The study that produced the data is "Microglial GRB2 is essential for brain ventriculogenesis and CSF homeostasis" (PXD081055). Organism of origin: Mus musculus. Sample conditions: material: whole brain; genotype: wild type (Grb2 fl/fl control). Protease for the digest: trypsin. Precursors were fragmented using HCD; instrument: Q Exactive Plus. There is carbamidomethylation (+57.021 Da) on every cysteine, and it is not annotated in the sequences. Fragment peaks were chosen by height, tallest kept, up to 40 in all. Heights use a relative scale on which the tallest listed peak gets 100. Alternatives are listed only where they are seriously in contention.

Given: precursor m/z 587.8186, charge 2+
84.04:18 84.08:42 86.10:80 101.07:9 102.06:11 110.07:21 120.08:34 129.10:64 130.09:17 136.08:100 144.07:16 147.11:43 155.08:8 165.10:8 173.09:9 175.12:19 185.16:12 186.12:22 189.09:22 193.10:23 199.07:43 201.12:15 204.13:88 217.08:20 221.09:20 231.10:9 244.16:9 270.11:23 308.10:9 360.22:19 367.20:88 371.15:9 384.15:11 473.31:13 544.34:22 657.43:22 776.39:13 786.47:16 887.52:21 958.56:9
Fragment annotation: y1 147.11; y3 360.22; y4 473.31; y5 544.34; y6 657.43; y7 786.47; y8 887.52; y9 958.56; b2 217.08; y1-18 129.10; y1-17 130.09; b2-18 199.07; b3-18 270.11; b4-18 371.15; a2 189.09; Imm-E-18 84.04; Imm-K-17 84.08; Imm-L/I 86.10; Imm-E 102.06
Top candidate: DTATEIAINVK
Confidence: 99%
Mass error: -1.3 ppm; Protein's organism: Mus musculus; Neutral mass: 1173.623 Da; Residues whose order the peaks leave open: D1-T2, N9-V10